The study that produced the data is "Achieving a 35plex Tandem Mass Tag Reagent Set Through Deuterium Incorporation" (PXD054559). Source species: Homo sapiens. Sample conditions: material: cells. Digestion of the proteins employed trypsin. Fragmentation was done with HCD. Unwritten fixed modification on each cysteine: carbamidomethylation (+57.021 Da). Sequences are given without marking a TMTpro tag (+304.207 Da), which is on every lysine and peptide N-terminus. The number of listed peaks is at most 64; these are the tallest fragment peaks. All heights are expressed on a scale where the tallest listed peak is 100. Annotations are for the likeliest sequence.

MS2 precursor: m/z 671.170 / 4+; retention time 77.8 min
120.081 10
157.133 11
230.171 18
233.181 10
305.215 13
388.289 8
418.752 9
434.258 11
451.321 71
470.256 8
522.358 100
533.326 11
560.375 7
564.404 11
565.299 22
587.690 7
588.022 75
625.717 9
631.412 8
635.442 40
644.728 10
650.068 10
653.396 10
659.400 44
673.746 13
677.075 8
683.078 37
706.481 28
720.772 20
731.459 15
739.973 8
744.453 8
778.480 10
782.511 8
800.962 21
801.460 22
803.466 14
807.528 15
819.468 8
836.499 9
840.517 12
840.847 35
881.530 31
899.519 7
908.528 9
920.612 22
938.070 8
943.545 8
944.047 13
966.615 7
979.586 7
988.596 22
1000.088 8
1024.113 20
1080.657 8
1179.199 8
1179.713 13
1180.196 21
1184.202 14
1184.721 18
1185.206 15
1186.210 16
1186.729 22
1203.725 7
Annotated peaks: 451.321 -> y1 +K; 522.358 -> y2 +A; 635.442 -> y3 +L; 706.481 -> y4 +A; 807.528 -> y5 +T; 920.612 -> y6 +L; 1203.725 -> y9 +PAD; 434.258 -> b1 +E; 533.326 -> b2 +V; 836.499 -> b4 +FR; 418.752 -> b4²⁺; 739.973 -> b7²⁺ +PLK; 881.530 -> b10²⁺ +PAD; 588.022 -> b10³⁺; 938.070 -> b11²⁺ +L; 625.717 -> b11³⁺; 988.596 -> b12²⁺ +T; 659.400 -> b12³⁺; 1024.113 -> b13²⁺ +A; 683.078 -> b13³⁺; 1080.657 -> b14²⁺ +L; 720.772 -> b14³⁺; 744.453 -> b15³⁺ +A; 819.468 -> b4-NH3; 731.459 -> b7-NH3²⁺; 979.586 -> b12-H2O²⁺; 120.081 -> imm F; 305.215 -> tag ion
Rank 1: EVFRPLKPADLTALAK
Estimated confidence: 99%
Could also be: none
Calculated mass: 2680.6461 Da; Share of listed intensity explained: 59%; Backbone bonds with an ion: 10 of 15; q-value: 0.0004; Protein: Mitogen-activated protein kinase kinase kinase kinase 4 (MAP4K4, O95819); Residues: 732-747; Taxon: Homo sapiens; Precursor neutral mass: 2680.651 Da; Residues whose order the peaks leave open: F3-R4, P5-K7, P8-D10